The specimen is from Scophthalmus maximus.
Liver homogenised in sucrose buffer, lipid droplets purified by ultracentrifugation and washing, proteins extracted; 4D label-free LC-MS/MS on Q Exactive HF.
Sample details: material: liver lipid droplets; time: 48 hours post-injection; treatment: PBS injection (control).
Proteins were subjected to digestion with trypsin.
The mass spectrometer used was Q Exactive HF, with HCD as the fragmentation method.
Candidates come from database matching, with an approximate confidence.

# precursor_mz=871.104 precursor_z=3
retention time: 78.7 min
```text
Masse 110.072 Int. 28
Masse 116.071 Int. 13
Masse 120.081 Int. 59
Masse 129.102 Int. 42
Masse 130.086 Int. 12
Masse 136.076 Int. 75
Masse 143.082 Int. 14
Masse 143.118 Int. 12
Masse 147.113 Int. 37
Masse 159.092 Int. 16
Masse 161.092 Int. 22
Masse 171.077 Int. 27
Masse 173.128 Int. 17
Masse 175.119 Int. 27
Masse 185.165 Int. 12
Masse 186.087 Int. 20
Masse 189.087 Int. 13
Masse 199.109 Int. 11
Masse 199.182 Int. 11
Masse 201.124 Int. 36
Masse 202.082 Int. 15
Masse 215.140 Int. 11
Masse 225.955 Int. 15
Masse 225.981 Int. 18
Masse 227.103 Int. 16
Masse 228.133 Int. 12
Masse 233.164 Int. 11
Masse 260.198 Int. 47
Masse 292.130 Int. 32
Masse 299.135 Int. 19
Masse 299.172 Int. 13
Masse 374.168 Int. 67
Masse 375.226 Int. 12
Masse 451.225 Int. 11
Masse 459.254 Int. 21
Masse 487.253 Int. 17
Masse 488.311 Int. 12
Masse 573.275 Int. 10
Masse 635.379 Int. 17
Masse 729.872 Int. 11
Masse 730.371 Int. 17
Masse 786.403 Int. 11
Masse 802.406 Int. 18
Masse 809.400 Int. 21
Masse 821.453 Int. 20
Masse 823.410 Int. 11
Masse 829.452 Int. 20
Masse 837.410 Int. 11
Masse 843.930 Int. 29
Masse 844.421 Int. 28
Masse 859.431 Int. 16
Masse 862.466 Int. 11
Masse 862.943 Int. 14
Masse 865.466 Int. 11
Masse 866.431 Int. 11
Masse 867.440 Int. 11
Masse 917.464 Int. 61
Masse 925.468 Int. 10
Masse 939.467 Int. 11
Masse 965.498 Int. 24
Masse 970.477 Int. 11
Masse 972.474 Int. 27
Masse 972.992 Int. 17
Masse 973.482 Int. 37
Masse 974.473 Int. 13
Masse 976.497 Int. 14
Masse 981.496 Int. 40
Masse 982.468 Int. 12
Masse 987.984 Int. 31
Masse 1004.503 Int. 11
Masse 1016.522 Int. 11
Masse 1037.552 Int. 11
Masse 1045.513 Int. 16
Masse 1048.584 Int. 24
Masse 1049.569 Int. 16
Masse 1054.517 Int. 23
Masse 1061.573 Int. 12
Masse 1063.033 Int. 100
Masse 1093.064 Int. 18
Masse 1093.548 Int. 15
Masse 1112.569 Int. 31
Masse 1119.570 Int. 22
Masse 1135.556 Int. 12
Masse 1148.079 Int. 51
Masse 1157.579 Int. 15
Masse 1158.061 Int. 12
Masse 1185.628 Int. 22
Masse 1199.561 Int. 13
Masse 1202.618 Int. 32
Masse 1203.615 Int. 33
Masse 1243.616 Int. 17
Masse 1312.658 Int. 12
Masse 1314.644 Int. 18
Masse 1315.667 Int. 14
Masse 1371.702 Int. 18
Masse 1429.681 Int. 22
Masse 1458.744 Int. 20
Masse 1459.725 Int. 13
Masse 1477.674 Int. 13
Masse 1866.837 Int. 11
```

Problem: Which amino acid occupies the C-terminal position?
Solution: That is lysine (K).

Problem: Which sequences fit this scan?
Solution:
1) STQGIYQFDLSGEHGGIWFLDLK: almost certain, 99%

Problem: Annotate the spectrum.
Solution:
y18++ 1063.033
Y immonium 136.076
b4 374.168
y16++ 917.464
F immonium 120.081
y20++ 1148.079
y2 260.198
y1-H2O 129.102
y17++ 981.496
y1 147.113
int LS 201.124
int YQ 292.130
y15++ 843.930
H immonium 110.072
b2-H2O 171.077
y17-H2O++ 972.474
y9 1048.584
y18-NH3++ 1054.517
a2 161.092
y10 1185.628
y19++ 1119.570
y7-NH3++ 459.254
int QG 186.087
y13 1458.744
y6 821.453
b3-H2O 299.135
y12 1371.702
y13++ iso1 730.371
b5 487.253
y17-NH3++ 972.992
int LS-CO 173.128
y5 635.379
W immonium 159.092
int QGI 299.172
b2 189.087
y1-NH3 130.086
y3 375.226
int GGI 228.133
b10-H2O 1135.556
y4 488.311
y13++ 729.872

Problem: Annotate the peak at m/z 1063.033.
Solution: m/z 1063.033, ion y18++, the last 18 residues (YQFDLSGEHGGIWFLDLK), charge 2+.

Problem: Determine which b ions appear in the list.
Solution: b2, b4 and b5.

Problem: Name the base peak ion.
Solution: The m/z 1063.033 peak is y18++, meaning the last 18 residues (YQFDLSGEHGGIWFLDLK), charge 2+.

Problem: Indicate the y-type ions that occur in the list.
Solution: y1, y2, y3, y4, y5, y6, y9, y10, y12, y13, y15, y16, y17, y18, y19 and y20.